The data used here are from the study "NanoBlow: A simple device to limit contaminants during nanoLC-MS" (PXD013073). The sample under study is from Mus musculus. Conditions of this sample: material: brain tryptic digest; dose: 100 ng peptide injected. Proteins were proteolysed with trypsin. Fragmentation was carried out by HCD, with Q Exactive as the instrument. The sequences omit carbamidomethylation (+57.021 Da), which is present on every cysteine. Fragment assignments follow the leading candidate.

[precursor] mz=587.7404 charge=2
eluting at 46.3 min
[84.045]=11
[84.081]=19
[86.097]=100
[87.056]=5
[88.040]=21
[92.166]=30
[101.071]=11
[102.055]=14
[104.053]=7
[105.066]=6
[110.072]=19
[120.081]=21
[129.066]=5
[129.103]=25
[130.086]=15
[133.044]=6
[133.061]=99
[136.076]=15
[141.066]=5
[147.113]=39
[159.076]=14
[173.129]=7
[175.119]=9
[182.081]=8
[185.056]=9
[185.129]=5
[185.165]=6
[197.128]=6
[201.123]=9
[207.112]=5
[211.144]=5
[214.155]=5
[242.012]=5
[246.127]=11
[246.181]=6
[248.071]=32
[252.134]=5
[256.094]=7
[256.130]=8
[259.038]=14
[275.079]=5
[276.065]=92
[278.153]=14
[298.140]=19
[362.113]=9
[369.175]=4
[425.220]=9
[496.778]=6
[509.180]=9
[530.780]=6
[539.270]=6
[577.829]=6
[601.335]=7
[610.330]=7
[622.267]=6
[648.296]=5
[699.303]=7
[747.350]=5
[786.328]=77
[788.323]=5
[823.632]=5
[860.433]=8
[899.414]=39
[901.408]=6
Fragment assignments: 147.113 (y1) | 278.153 (y2) | 425.220 (y3) | 539.270 (y4) | 699.303 (y5) | 786.328 (y6) | 899.414 (y7) | 276.065 (b2) | 129.103 (y1-H2O) | 130.086 (y1-NH3) | 88.040 (a1) | 248.071 (a2) | 173.129 (IS-CO internal) | 201.123 (IS internal) | 275.079 (CN internal) | 362.113 (SCN internal) | 509.180 (SCNF internal) | 84.081 (immonium K-NH3) | 86.097 (immonium L/I) | 87.056 (immonium N) | 104.053 (immonium M) | 120.081 (immonium F) | 133.044 (immonium C(cam))
First choice: DCISCNFMK (very high)
Chemical formula: C47H75N13O16S3; Calculated monoisotopic mass: 1173.4617 Da; Precursor error: +3.9 ppm; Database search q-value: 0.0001